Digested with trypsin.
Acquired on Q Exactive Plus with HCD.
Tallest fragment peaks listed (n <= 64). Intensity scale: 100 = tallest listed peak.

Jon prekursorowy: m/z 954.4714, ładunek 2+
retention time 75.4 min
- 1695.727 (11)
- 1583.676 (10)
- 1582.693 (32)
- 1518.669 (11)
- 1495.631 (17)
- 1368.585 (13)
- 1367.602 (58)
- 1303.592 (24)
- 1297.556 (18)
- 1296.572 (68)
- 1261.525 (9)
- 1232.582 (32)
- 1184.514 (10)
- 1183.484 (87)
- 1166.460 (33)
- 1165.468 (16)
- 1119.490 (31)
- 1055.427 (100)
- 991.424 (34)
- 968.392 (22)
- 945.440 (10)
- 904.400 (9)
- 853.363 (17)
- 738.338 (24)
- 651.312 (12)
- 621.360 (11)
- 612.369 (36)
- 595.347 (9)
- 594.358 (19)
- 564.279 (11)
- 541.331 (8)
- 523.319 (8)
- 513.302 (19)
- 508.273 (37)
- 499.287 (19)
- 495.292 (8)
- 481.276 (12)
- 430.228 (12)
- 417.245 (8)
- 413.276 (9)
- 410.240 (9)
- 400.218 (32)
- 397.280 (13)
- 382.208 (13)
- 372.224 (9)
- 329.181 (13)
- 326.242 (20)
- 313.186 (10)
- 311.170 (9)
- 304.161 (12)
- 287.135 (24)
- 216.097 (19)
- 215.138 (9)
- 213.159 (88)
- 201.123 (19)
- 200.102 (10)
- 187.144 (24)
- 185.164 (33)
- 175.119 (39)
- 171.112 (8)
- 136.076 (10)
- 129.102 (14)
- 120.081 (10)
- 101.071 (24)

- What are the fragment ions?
  imm. Q 101.071, y1 175.119, a2 185.164, int QA 200.102, int LS 201.123, b2 213.159, int SQ 216.097, y2-NH3 287.135, y2 304.161, int LSQ-H2O 311.170, int QAL 313.186, b3 326.242, int LSQ 329.181, y3-NH3 400.218, b4 413.276, y3 417.245, b5-H2O 523.319, b5 541.331, y4 564.279, b6-H2O 594.358, b6-NH3 595.347, b6 612.369, y5 651.312, y6 738.338, y7 853.363, y8-CH4SO 904.400, y8 968.392, y9-CH4SO 991.424, y9 1055.427, y10-CH4SO 1119.490, y10-H2O 1165.468, y10-NH3 1166.460, y10 1183.484, y11 1296.572, y12 1367.602, y14 1582.693

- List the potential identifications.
  - VLLSQALQSDDSSM(+15.99)LER, very high

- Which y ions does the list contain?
  y1, y2, y3, y4, y5, y6, y7, y8, y9, y10, y11, y12 and y14.